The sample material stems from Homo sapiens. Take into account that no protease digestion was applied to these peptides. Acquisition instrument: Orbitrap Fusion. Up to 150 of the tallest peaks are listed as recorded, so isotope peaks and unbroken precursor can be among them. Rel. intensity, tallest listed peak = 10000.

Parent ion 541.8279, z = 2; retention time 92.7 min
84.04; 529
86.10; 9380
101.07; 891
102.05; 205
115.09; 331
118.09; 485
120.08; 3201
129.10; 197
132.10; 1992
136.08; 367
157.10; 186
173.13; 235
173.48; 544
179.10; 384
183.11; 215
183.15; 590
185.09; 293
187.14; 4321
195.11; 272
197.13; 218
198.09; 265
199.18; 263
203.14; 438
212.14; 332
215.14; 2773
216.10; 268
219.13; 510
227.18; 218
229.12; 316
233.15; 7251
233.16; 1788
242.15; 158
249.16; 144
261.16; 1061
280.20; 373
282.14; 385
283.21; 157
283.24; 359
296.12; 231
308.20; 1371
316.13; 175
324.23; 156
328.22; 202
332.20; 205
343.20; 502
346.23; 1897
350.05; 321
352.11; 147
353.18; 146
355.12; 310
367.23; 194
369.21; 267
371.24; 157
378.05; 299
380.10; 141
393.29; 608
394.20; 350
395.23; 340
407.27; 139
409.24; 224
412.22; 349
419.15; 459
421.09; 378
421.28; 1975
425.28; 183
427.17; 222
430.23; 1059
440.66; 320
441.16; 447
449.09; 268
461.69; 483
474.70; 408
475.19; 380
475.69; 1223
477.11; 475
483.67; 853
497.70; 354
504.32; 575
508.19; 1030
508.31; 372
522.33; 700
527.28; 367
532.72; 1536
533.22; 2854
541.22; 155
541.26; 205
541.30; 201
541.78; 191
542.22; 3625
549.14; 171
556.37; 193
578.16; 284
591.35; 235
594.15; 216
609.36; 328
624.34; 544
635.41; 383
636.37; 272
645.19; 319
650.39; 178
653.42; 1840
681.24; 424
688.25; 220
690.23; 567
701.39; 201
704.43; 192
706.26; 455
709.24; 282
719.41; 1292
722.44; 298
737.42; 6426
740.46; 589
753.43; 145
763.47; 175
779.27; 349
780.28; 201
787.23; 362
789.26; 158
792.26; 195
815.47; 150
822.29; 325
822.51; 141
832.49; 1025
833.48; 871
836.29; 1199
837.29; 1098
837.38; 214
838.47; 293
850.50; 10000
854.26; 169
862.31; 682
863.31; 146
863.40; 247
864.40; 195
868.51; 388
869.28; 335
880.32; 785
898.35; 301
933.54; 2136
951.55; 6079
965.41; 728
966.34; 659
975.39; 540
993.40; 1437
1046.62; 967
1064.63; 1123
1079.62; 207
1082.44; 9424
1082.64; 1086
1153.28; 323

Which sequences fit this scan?
  TLQSPPIITL | 99%

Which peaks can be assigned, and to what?
84.04  imm. Q-NH3
86.10  imm. L/I
101.07  imm. Q
132.10  y1
157.10  int SP-CO
185.09  int SP
187.14  a2
195.11  int PP
197.13  b2-H2O
198.09  int QS-H2O
199.18  int II-CO
215.14  b2
216.10  int QS
227.18  int II
233.15  y2
242.15  int LQ
282.14  int SPP
308.20  int PPI
324.23  int PII
328.22  y3-H2O
343.20  b3
346.23  y3
395.23  int SPPI
412.22  b4-H2O
421.28  int PPII
425.28  int PIIT
430.23  b4
522.33  int PPIIT
527.28  b5
556.37  y5
624.34  b6
635.41  y6-H2O
653.42  y6
719.41  b7-H2O
722.44  y7-H2O
737.42  b7
740.46  y7
822.51  a8
832.49  b8-H2O
833.48  b8-NH3
850.50  b8
868.51  y8
933.54  b9-H2O
951.55  b9
1082.64  p

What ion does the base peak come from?
The ion at m/z 850.50 is b8, corresponding to the first 8 residues (TLQSPPII), charge 1+.